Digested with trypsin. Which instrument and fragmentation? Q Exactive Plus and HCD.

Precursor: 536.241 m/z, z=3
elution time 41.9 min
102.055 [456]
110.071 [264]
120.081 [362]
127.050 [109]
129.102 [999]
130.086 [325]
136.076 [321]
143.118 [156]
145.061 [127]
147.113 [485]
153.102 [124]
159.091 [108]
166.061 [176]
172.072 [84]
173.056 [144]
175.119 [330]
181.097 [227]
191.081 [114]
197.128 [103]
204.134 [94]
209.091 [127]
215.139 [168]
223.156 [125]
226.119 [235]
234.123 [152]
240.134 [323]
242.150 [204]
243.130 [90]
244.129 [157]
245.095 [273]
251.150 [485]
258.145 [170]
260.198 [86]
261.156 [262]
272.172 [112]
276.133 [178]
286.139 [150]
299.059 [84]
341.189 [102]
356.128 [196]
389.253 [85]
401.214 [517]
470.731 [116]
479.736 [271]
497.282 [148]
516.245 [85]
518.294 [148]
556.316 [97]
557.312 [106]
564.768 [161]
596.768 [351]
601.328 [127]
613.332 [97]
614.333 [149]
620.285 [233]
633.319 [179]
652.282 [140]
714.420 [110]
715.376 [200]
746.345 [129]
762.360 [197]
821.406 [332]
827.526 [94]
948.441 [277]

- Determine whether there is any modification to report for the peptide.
  Yes, modified as follows: oxidation on M6.

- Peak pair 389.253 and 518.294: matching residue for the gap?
  The gap equals 129.041 and corresponds to glutamate (E), which has a residue mass of 129.043.

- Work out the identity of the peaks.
  * 147.113 = y1 +K
* 261.156 = y2 +N
* 389.253 = y3 +K
* 518.294 = y4 +E
* 633.319 = y5 +D
* 762.360 = y6 +E
* 948.441 = y7 +W
* 596.768 = y9++ +PM(+15.99)
* 746.345 = y12++ +GIE
* 173.056 = b2 +DG
* 286.139 = b3 +I
* 129.102 = y1-H2O
* 130.086 = y1-NH3
* 244.129 = y2-NH3
* 564.768 = y9-CH4SO++
* 652.282 = y10-H2O++
* 145.061 = a2
* 258.145 = a3
* 102.055 = Imm-E
* 159.091 = Imm-W

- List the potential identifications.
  {"DGIEPM(+15.99)WEDEKNK": "99%"}

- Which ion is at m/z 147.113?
  At m/z 147.113 the ion is y1, which denotes the last residue (K), charge 1+.

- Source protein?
  Eukaryotic translation initiation factor 4E (EIF4E, P06730), residues 96 to 108.

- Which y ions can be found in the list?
  y1, y2, y3, y4, y5, y6, y7, y9 and y12.